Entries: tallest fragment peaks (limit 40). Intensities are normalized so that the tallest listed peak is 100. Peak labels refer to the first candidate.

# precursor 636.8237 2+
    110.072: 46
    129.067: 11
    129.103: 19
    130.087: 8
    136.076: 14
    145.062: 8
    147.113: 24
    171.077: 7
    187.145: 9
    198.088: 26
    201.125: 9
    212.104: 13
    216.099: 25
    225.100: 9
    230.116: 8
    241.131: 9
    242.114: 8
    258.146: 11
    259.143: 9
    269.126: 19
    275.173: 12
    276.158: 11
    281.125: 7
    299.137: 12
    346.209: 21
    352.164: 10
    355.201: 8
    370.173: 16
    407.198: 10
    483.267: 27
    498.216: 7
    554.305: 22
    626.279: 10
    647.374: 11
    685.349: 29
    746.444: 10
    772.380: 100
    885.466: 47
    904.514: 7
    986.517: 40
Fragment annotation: y1 at 147.113 | y3 at 275.173 | y4 at 346.209 | y5 at 483.267 | y6 at 554.305 | y7 at 685.349 | y8 at 772.380 | y9 at 885.466 | y10 at 986.517 | b2 at 129.067 | b3 at 216.099 | y1-H2O at 129.103 | y1-NH3 at 130.087 | y2-NH3 at 201.125 | y3-NH3 at 258.146 | b3-H2O at 198.088 | b4-H2O at 269.126 | b5-H2O at 370.173 | internal GS at 145.062 | Imm-H at 110.072
First choice: AGSATLSMAHAGAK
P(correct): 99%
Not ruled out: none close
Formula: C52H89N17O18S
Species: Saccharomyces cerevisiae
Observed mass: 1271.633 Da

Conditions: The sample originates from Saccharomyces cerevisiae. The study screens AMPylated (and phosphorylated) proteins in yeast mitochondria from wild-type cells and cells lacking the SelO-family AMPylase Fmp40. Percoll-purified mitochondria from both strains were analysed label-free, alongside Trx3-myc pull-downs from both backgrounds. A role for Atp16 serine 29 modification in ATP synthase coupling was then tested with point mutants. The sample: material: mitochondria; genotype: fmp40 deletion; method: Orbitrap Exploris 480, DDA positive mode. The proteins were cleaved with trypsin. Fragmentation by HCD.